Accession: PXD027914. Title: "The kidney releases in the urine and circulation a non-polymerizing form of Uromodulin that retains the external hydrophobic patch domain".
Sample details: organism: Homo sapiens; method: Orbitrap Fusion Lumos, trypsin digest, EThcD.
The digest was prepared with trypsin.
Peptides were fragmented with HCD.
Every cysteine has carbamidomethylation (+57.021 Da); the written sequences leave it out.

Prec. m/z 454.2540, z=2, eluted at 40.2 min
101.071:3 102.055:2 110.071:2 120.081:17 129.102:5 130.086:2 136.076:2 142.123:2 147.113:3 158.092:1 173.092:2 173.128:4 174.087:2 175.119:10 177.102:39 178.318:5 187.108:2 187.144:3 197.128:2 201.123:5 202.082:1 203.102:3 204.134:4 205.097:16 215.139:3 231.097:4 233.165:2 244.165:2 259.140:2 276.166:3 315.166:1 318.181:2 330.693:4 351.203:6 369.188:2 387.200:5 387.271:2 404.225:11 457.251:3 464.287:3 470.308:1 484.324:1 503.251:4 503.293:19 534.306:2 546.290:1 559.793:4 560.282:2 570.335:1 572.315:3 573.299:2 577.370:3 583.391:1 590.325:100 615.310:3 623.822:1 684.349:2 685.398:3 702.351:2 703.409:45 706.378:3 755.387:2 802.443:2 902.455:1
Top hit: GFISVQTR 99%
Modifications: none
Precursor error: +1.2 ppm
Share of listed intensity explained: 74%
Cleavages seen: 6 of 7
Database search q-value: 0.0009
Measured neutral mass: 906.493 Da
Fragment matches: 101.071 is Q immonium; 120.081 is F immonium; 158.092 is y1-NH3; 173.128 is int IS-CO; 175.119 is y1; 177.102 is a2; 187.108 is int SV; 201.123 is int IS; 205.097 is b2; 259.140 is y2-NH3; 276.166 is y2; 315.166 is int SVQ; 318.181 is b3; 387.200 is b4-H2O; 404.225 is y3; 503.293 is y4; 572.315 is y5-H2O; 573.299 is y5-NH3; 590.325 is y5; 615.310 is b6-NH3; 685.398 is y6-H2O; 703.409 is y6